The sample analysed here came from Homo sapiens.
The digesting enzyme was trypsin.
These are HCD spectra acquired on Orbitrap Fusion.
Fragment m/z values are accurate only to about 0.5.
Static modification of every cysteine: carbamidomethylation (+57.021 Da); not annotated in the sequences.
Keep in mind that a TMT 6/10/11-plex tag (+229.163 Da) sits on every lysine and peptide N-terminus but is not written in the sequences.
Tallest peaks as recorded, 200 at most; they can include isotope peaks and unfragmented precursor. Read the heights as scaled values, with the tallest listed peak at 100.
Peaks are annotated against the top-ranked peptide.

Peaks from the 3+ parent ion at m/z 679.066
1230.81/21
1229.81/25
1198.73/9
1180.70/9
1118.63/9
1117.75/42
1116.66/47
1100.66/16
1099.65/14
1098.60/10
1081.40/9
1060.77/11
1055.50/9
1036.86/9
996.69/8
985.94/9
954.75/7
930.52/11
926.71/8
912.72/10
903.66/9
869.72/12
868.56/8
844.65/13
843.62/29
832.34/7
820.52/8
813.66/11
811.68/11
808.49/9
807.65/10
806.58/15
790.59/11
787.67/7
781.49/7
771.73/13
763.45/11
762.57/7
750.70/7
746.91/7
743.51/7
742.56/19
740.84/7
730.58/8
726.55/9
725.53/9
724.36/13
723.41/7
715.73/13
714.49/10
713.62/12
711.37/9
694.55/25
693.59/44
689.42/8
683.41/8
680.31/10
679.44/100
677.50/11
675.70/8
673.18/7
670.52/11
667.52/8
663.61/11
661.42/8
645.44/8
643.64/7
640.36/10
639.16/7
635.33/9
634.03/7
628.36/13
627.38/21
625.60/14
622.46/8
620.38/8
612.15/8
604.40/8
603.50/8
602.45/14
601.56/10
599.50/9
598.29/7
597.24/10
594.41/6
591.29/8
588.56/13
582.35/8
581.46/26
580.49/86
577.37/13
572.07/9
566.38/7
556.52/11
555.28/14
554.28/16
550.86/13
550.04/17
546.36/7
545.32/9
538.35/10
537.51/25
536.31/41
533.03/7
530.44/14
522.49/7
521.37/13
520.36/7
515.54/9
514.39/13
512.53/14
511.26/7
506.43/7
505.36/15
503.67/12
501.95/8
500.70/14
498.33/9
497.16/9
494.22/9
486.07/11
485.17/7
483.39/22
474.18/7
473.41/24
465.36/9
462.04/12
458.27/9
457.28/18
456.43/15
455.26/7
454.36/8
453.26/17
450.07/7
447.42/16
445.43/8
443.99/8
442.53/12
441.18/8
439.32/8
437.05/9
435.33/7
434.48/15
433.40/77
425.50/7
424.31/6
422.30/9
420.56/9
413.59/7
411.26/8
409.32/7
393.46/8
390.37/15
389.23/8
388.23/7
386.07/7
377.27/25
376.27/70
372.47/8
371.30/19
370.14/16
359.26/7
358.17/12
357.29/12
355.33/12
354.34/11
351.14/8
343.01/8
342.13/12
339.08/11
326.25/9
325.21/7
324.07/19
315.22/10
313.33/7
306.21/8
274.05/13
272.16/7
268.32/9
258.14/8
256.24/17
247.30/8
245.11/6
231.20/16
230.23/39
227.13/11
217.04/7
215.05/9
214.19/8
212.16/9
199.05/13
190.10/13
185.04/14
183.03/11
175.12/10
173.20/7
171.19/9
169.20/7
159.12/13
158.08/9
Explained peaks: 376.27 y1 +K, 433.40 y2 +G, 580.49 y3 +F, 693.59 y4 +L, 806.58 y5 +L, 514.39 b3 +VQG, 742.56 b5 +LD, 843.62 b6 +T, 930.52 b7 +S, 1116.66 b9 +EG, 1229.81 b10 +L, 377.27 y1 M+1, 434.48 y2 M+1, 581.46 y3 M+1, 694.55 y4 M+1, 743.51 b5 M+1, 807.65 y5 M+1, 844.65 b6 M+1, 1117.75 b9 M+1, 1230.81 b10 M+1
Best candidate: VQGLDTSEGLLLFGK - 0.99
Theoretical neutral mass: 2034.1767 Da | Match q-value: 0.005 | Source protein: WD repeat and FYVE domain-containing protein 3 (WDFY3, Q8IZQ1) | Precursor neutral mass: 2034.176 Da